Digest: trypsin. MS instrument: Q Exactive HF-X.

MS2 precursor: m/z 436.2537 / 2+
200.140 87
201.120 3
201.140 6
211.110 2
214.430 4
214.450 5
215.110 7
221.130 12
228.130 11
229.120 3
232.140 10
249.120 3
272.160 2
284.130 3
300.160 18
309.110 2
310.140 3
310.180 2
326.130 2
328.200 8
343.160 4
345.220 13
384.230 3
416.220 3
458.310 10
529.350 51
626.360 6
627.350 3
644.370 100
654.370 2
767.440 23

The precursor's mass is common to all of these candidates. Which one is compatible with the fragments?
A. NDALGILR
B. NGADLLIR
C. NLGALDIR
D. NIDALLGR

D

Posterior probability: 99%
Matched peaks: 200.14 (a2); 211.11 (b2-NH3); 215.11 (y2-NH3); 228.13 (b2); 232.14 (y2); 326.13 (b3-NH3); 328.20 (y3-NH3); 343.16 (b3); 345.22 (y3); 458.31 (y4); 529.35 (y5); 626.36 (y6-H2O); 627.35 (y6-NH3); 644.37 (y6)